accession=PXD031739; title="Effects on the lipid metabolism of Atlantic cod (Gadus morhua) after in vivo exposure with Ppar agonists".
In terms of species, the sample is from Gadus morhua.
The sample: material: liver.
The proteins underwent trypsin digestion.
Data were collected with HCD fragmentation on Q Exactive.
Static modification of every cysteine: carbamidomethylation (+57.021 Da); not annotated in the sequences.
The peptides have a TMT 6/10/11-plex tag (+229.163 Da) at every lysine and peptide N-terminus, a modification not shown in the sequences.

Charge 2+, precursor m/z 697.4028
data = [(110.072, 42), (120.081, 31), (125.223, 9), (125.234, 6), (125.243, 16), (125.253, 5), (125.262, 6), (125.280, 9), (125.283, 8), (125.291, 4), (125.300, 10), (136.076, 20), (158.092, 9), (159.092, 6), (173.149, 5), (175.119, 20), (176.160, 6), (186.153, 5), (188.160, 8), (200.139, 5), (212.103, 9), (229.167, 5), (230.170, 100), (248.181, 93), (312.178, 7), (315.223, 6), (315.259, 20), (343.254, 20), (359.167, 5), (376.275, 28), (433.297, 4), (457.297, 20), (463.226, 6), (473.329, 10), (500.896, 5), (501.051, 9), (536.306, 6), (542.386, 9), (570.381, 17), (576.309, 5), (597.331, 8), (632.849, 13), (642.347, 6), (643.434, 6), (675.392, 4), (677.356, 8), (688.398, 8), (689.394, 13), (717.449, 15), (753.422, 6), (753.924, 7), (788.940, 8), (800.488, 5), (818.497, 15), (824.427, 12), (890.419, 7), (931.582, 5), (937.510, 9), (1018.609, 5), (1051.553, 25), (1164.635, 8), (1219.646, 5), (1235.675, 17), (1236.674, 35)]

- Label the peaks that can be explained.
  [(175.12, "y1 +R"), (463.23, "y5"), (576.31, "y6 +L"), (677.36, "y7 +T"), (824.43, "y8 +F"), (937.51, "y9 +L"), (1051.55, "y10 +N"), (343.25, "b1 +I"), (457.30, "b2 +N"), (570.38, "b3 +L"), (717.45, "b4 +F"), (818.50, "b5 +T"), (931.58, "b6 +L"), (1018.61, "b7 +S"), (158.09, "y1-NH3"), (359.17, "y4-NH3"), (800.49, "b5-H2O"), (315.26, "a1"), (542.39, "a3"), (688.40, "prec-H2O^2"), (120.08, "imm. F"), (230.17, "tag ion")]

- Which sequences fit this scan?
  {"INLFTLSGSGR": "confident"}

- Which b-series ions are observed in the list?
  b1, b2, b3, b4, b5, b6 and b7.

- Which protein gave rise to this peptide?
  Fibronectin (fn1a, A0A8C5CWA7), residues 1973 to 1983.

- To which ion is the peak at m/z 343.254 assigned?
  m/z 343.254 is assigned as b1, that is, the first residue (I), charge 1+.